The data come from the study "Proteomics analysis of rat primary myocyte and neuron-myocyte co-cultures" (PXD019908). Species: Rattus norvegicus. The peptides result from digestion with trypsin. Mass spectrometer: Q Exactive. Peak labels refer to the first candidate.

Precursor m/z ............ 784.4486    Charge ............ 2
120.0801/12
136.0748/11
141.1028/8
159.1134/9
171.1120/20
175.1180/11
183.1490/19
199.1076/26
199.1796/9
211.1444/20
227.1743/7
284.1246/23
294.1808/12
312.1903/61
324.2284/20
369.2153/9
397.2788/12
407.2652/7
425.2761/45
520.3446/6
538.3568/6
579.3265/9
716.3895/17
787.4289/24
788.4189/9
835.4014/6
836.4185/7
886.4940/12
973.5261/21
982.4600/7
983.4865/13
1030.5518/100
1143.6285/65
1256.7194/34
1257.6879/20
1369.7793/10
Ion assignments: immonium Y at 136.0748, a2 at 171.1120, y1 at 175.1180, internal PI-CO at 183.1490, b2 at 199.1076, internal IL-CO at 199.1796, internal PI at 211.1444, internal IL at 227.1743, b3-H2O at 294.1808, b3 at 312.1903, internal PIL at 324.2284, a4 at 397.2788, b4-H2O at 407.2652, b4 at 425.2761, b5-H2O at 520.3446, b5 at 538.3568, y4 at 579.3265, y5 at 716.3895, y6 at 787.4289, y7 at 886.4940, y8 at 973.5261, y9 at 1030.5518, y10 at 1143.6285, y11 at 1256.7194, y12 at 1369.7793
Candidates, best first:
* TPILLGSVAHQIYR (confidence 0.99)
Modifications: none
Chemical formula: C72H118N20O19
Theoretical neutral mass: 1566.8882 Da
Bonds covered: 10 of 13
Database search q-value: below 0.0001
From protein: 3-hydroxyisobutyrate dehydrogenase, mitochondrial (Hibadh, P29266)